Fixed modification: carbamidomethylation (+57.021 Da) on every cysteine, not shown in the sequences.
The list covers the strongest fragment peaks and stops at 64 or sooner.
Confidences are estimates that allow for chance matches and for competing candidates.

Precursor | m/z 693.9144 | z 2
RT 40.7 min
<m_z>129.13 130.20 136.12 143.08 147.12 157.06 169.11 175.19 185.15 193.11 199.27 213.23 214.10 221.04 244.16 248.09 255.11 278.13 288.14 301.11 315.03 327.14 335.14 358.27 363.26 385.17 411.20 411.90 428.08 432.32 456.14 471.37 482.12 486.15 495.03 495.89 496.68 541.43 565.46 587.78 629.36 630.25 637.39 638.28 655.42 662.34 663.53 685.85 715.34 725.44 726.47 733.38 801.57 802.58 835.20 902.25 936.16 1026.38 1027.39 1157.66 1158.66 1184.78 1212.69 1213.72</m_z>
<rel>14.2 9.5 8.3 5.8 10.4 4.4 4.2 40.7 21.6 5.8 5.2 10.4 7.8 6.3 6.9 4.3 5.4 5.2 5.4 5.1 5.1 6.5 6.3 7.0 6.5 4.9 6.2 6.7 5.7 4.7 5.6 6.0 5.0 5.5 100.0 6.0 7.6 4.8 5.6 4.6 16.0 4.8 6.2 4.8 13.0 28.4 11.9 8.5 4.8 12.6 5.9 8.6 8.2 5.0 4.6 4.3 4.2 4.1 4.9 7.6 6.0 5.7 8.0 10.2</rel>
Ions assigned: 157.06 y1-H2O, 175.19 y1, 185.15 a2, 213.23 b2, 456.14 b5, 495.03 y9++, 565.46 y5, 637.39 y12++, 662.34 y6, 663.53 y6 isotope, 685.85 precursor-NH3++, 725.44 b7, 726.47 b7 isotope, 801.57 y7-NH3, 802.58 y7-NH3 isotope, 1157.66 y11-NH3, 1158.66 y11-NH3 isotope, 1212.69 b12
Interpretation: LVADGLRPPPPVR
ID confidence: 99%
Monoisotopic mass: 1385.8143 Da
Precursor error: -0.1 ppm
Bonds covered: 7 of 12
Order not fixed by the main ion series: A3-D4, L6-R7, P9-V12

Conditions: The sample was sourced from Mycolicibacterium smegmatis. The sample: material: whole cells; medium: Middlebrook 7H9; time: mid-exponential phase (OD600 0.8); genotype: nagA deletion mutant. Peptides were generated by digestion with trypsin. MS instrument: Orbitrap Fusion. MS2 resolution: low (0.5 m/z tolerance).